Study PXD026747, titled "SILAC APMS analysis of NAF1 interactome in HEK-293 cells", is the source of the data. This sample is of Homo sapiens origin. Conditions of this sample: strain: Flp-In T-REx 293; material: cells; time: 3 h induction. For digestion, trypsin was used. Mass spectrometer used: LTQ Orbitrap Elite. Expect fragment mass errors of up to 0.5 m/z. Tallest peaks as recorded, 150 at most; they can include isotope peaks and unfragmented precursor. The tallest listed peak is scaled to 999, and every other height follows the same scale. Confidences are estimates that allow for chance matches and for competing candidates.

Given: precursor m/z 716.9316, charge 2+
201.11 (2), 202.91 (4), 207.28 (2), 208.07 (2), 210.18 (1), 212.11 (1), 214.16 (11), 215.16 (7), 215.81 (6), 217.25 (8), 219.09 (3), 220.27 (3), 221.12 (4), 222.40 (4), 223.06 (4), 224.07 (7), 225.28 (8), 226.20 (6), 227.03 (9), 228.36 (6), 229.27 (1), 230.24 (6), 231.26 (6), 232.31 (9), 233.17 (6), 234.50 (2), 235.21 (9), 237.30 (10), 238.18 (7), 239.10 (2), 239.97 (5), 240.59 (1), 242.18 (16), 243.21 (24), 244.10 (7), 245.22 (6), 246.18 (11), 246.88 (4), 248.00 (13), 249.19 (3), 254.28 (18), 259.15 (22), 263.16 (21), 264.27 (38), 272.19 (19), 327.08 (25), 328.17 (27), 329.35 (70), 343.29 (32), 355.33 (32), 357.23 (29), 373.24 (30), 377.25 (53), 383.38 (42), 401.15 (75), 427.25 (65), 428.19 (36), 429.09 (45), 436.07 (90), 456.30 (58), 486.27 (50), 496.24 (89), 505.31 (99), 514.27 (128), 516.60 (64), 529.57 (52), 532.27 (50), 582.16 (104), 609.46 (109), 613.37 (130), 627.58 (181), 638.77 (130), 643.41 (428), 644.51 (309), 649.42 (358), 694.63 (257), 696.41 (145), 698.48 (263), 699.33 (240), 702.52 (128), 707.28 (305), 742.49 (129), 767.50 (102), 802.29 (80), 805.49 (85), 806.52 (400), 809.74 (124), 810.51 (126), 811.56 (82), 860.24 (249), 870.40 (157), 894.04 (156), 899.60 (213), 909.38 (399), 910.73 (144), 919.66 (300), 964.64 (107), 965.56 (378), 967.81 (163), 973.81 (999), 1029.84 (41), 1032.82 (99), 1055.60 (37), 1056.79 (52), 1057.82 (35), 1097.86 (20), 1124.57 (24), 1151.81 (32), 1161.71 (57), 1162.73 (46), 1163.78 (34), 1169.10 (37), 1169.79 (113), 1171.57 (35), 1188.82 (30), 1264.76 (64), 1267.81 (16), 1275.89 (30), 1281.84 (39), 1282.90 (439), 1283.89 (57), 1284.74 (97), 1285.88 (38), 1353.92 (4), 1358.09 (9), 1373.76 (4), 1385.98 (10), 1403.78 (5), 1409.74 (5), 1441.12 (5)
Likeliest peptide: GTIEILSDVQLIK[Label:2H(4)] [near certain]
Matched intensity: 28%; Bond coverage: 8 of 12; Observed mass: 1431.849 Da; Order not shown by the fragments: G1-I3, S7-V9
Marked peaks:
y2	264.27
a4	373.24
y3	377.25
b4-H2O	383.38
b4	401.15
a5	486.27
b5-H2O	496.24
y4	505.31
b5	514.27
b6-H2O	609.46
b6	627.58
b7-H2O	696.41
y6-NH3	702.52
y7	806.52
b9-H2O	910.73
y8	919.66
y9	1032.82
b10	1056.79
b10 iso1	1057.82
b11-H2O	1151.81
y10	1161.71
y10 iso1	1162.73
b11	1169.79
b12-H2O	1264.76
b12	1282.90
b12 iso1	1283.89